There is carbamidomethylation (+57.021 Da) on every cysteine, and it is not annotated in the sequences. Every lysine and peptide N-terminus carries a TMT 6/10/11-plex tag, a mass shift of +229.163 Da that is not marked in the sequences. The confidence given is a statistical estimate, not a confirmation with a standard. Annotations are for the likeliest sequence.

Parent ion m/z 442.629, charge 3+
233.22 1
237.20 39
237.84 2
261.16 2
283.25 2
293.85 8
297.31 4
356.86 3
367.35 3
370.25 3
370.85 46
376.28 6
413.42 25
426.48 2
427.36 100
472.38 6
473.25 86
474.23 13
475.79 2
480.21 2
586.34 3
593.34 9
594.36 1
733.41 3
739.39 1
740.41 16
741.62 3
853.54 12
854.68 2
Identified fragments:
- y2²⁺, 237.20
- y3²⁺, 293.85
- b3²⁺, 297.31
- b4²⁺, 370.85
- y1, 376.28
- b5²⁺, 427.36
- y2, 473.25
- y2 13C, 474.23
- b6²⁺, 475.79
- b2, 480.21
- y3, 586.34
- b3, 593.34
- b3 13C, 594.36
- y4, 733.41
- b4, 740.41
- b5, 853.54
- b5 13C, 854.68
Sequence: HLLFLPK
ID confidence: 99%
Other candidates: -
Modified residues: only the fixed ones
Formula: C60[13C]8H110N12[15N]2O12
Theoretical neutral mass: 1324.8637 Da
Intensity explained: 87%
Backbone bonds with an ion: 5 of 6

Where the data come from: Origin (species): Paratrimastix pyriformis. The sample: material: cells; tmt channels: differential centrifugation subcellular fractions (LOPIT). Proteins were digested with trypsin. The mass spectrometer used was Orbitrap Fusion, with CID as the fragmentation method. Fragments were measured at unit resolution, so match them within 0.5 m/z.